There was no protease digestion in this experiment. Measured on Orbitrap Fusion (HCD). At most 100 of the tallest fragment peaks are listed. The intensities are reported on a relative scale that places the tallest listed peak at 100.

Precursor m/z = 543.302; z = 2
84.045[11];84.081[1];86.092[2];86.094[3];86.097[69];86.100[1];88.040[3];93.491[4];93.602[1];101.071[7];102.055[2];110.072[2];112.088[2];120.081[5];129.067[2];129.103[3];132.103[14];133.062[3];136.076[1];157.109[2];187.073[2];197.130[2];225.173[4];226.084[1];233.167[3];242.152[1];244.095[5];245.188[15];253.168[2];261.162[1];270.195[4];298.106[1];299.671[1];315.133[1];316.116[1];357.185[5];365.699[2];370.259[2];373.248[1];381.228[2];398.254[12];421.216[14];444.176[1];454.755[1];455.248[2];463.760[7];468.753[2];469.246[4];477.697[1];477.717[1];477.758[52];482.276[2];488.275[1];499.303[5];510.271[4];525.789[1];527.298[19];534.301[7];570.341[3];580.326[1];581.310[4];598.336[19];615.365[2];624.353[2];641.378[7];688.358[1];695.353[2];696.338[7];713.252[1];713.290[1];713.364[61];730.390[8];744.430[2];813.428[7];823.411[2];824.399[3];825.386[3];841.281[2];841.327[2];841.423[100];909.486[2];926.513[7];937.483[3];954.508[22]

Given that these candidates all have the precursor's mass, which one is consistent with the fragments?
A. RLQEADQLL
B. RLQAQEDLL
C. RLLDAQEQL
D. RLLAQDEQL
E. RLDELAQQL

RLQEADQLL, listed as A. b and y ions with a match: 16 for A, 9 for B, 4 for C, 4 for D and 4 for E.

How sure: 0.99
What each peak is: 132.103 -> y(1), 245.188 -> y(2), 373.248 -> y(3), 488.275 -> y(4), 688.358 -> y(6), 270.195 -> b(2), 398.254 -> b(3), 527.298 -> b(4), 598.336 -> b(5), 299.671 -> b(5)^2, 713.364 -> b(6), 357.185 -> b(6)^2, 841.423 -> b(7), 421.216 -> b(7)^2, 954.508 -> b(8), 477.758 -> b(8)^2, 253.168 -> b(2)-NH3, 381.228 -> b(3)-NH3, 510.271 -> b(4)-NH3, 580.326 -> b(5)-H2O, 581.310 -> b(5)-NH3, 695.353 -> b(6)-H2O, 696.338 -> b(6)-NH3, 823.411 -> b(7)-H2O, 824.399 -> b(7)-NH3, 937.483 -> b(8)-NH3, 468.753 -> b(8)-H2O^2, 469.246 -> b(8)-NH3^2, 370.259 -> a(3), 499.303 -> a(4), 570.341 -> a(5), 813.428 -> a(7), 926.513 -> a(8), 534.301 -> prec-H2O^2, 187.073 -> internal AD, 242.152 -> internal LQ, 244.095 -> internal DQ, 298.106 -> internal EAD-H2O, 315.133 -> internal ADQ, 316.116 -> internal EAD, 444.176 -> internal QEAD, 84.045 -> imm E-H2O, 86.097 -> imm L/I, 88.040 -> imm D, 101.071 -> imm Q, 102.055 -> imm E, 112.088 -> imm R-NH3